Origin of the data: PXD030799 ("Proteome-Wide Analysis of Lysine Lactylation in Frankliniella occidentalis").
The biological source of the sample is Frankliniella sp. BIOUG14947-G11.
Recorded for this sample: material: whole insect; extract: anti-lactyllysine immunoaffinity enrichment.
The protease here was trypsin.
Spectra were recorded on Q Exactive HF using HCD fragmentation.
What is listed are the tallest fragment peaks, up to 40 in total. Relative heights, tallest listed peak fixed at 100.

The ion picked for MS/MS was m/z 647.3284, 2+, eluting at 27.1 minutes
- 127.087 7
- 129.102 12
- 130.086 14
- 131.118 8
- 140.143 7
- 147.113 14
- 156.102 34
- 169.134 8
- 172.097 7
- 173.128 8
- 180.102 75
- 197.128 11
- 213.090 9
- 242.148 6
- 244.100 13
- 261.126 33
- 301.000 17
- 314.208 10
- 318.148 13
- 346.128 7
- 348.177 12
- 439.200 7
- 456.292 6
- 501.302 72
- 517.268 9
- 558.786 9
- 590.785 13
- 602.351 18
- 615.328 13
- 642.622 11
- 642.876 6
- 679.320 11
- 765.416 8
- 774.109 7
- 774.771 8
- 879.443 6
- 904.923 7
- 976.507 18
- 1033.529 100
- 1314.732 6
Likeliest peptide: IM(ox)GPNYTPGK(lac)K
Confidence: probable
Modified residues: oxidation on M2 and lactylation on K10
Molecular formula: C57H92N14O18S
Calculated monoisotopic mass: 1292.6435 Da
Intensity explained: 54%
From protein: Translation elongation factor 2 (LOC113213389, A0A6J1T4J1)
Precursor neutral mass: 1292.642 Da
Order taken from the database: P4-N5, P8-K10
Identified fragments: 129.102 -> y1-H2O; 130.086 -> y1-NH3; 147.113 -> y1; 197.128 -> b2-CH4SO; 261.126 -> b2; 318.148 -> b3; 501.302 -> y4; 517.268 -> y9^2+; 558.786 -> y10-CH4SO^2+; 590.785 -> y10^2+; 602.351 -> y5; 615.328 -> precursor-CH4SO^2+; 765.416 -> y6; 976.507 -> y8; 1033.529 -> y9